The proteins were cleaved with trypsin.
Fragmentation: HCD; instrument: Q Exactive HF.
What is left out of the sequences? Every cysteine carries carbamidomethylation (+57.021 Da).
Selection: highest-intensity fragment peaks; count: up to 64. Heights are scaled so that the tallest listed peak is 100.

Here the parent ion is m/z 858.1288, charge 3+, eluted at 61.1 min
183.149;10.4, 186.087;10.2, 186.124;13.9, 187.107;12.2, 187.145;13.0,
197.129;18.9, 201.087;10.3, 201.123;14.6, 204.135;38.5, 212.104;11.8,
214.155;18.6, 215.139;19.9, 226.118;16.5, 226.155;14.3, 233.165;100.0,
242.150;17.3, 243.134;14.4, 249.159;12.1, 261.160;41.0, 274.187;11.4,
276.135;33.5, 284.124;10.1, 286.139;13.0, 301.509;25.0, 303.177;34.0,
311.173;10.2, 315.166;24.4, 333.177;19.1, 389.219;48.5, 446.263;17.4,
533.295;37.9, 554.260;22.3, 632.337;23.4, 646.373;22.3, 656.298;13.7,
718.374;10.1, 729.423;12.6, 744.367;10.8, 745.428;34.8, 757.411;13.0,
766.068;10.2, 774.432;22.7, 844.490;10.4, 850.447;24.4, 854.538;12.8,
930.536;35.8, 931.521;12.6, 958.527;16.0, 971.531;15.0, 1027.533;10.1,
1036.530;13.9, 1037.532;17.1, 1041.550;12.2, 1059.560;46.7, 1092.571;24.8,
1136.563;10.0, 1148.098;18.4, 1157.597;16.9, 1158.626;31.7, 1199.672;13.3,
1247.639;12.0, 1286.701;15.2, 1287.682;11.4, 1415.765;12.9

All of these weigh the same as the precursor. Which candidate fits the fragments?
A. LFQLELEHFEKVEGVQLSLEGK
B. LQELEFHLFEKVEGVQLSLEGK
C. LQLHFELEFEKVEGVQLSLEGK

It's A: LFQLELEHFEKVEGVQLSLEGK. Totals of matched b and y ions: 17 for A, 14 for B and 14 for C.

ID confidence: near certain
Peak identities:
186.124  y2-H2O
187.107  y2-NH3
201.123  int. LS
204.135  y2
214.155  int. QL-CO
215.139  int. LE-CO
233.165  a2
242.150  int. QL
243.134  int. LE
261.160  b2
276.135  int. FQ
286.139  int. VEG
315.166  y3-H2O
333.177  y3
389.219  b3
446.263  y4
533.295  y5
646.373  y6
757.411  b12++
774.432  y7
850.447  b14++
930.536  y9
971.531  y17++
1027.533  y18-NH3++
1041.550  y10-H2O
1059.560  y10
1092.571  y19++
1148.098  y20-NH3++
1157.597  b9
1158.626  y11
1415.765  y13